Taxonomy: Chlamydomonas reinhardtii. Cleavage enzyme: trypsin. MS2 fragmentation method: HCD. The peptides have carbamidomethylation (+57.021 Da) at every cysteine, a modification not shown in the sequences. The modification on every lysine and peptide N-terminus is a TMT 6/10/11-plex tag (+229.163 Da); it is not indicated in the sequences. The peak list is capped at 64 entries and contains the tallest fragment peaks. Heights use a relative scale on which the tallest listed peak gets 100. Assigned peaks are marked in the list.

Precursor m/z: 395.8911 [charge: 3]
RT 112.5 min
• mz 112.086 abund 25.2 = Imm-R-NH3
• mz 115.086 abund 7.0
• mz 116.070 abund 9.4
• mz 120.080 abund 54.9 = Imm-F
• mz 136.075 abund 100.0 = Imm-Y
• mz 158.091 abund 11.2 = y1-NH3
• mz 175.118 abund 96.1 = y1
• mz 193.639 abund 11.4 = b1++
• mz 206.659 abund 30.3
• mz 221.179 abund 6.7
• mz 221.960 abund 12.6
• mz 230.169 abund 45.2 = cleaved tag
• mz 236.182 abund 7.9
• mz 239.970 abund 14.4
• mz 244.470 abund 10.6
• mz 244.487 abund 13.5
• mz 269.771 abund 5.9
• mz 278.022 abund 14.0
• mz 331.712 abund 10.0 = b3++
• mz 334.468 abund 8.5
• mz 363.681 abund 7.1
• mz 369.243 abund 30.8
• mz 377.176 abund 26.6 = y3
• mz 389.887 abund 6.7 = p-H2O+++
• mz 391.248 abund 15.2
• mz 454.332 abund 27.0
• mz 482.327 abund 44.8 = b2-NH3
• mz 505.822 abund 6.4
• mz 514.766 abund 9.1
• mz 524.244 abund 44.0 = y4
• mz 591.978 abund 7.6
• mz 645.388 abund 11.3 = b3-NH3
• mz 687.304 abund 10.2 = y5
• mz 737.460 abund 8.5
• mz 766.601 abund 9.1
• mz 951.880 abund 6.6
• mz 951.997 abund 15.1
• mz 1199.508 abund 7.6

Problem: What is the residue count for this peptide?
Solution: Length: 7 residues.

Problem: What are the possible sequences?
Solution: RIYFSDR
Confidence in the match: 98%

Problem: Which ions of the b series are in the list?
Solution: b1 and b3.

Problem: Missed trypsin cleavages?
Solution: Missed after R1; count 1.